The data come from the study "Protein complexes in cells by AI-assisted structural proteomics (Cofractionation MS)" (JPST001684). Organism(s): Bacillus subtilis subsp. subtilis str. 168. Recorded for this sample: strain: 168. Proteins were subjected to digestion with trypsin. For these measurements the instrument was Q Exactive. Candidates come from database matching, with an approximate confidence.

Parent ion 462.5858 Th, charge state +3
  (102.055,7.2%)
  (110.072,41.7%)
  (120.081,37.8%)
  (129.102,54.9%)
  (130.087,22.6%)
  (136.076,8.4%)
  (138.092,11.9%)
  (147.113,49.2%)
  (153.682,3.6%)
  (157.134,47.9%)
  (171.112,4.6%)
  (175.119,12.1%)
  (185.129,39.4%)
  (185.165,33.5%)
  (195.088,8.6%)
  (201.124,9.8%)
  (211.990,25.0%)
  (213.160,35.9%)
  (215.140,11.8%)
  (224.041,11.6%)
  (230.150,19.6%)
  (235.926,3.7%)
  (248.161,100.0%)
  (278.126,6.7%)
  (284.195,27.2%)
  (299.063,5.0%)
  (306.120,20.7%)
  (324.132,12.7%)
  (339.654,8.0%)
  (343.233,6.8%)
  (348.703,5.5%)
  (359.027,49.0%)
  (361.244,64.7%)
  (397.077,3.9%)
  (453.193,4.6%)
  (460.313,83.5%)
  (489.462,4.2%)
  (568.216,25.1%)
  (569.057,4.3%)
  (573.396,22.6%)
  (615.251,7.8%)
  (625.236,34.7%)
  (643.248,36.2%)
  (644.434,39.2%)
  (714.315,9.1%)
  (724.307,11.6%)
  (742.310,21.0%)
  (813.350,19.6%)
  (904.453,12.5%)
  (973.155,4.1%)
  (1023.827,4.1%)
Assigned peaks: 147.113 is y1 | 248.161 is y2 | 361.244 is y3 | 460.313 is y4 | 573.396 is y5 | 644.434 is y6 | 324.132 is b3 | 643.248 is b6 | 742.310 is b7 | 813.350 is b8 | 129.102 is y1-H2O | 130.087 is y1-NH3 | 230.150 is y2-H2O | 343.233 is y3-H2O | 306.120 is b3-H2O | 453.193 is b4-H2O | 568.216 is b5-H2O | 625.236 is b6-H2O | 724.307 is b7-H2O | 102.055 is a1 | 615.251 is a6 | 714.315 is a7 | 157.134 is int. AI-CO | 171.112 is int. VA | 185.129 is int. AI | 185.165 is int. IV-CO | 195.088 is int. GH | 213.160 is int. IV | 215.140 is int. LT | 284.195 is int. VAI | 110.072 is imm H | 120.081 is imm F
First choice: EGHFDGVAIVLTK
Confidence: secure
Modifications: none | Elemental formula: C63H100N16O19 | Calculated monoisotopic mass: 1384.7351 Da | Mass error: +0.4 ppm | Share of listed intensity explained: 83% | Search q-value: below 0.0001 | Precursor neutral mass: 1384.736 Da | Residues the ladder does not order: E1-H3, F4-G6